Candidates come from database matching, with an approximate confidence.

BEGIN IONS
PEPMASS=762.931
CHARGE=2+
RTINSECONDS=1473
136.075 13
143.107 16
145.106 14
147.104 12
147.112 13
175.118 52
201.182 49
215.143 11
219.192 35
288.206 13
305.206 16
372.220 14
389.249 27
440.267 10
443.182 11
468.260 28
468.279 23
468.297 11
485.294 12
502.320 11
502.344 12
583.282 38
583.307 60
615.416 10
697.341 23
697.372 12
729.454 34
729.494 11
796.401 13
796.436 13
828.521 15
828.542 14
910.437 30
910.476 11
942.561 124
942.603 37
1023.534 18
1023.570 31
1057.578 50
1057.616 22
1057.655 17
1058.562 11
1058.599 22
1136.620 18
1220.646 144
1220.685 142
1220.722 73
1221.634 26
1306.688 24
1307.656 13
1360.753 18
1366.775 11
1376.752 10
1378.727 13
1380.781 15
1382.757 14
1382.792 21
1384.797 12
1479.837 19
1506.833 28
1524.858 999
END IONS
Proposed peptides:
- (itraq8)-YDNVNLITIR (99%)
Mods: an iTRAQ 8-plex tag on the N-terminus | Formula: C61[13C]7H113N18[15N]O20 | Share of listed intensity explained: 62% | Cleavages seen: 9 of 9 | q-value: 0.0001 | Measured neutral mass: 1523.847 Da | Order not shown by the fragments: none
Annotated peaks: 1524.858 parent, 1220.646 b(8)-NH3, 942.561 y(8), 583.307 b(2), 175.118 y(1), 729.454 y(6), 389.249 y(3), 697.341 b(3), 468.279 b(1), 1057.616 y(9), 1136.620 b(7), 1023.534 b(6), 828.521 y(7), 372.220 y(3)-NH3, 796.401 b(4), 136.075 immonium Y, 288.206 y(2), 502.344 y(4), 615.416 y(5)

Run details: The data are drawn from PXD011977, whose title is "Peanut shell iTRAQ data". Taxonomy: Arachis hypogaea. Conditions of this sample: run type: fraction series; material: shell; extract: high-pH reversed-phase peptide fraction; itraq channels: mixed treatment conditions. Proteins were cut into peptides with trypsin. Which instrument? TripleTOF 5600.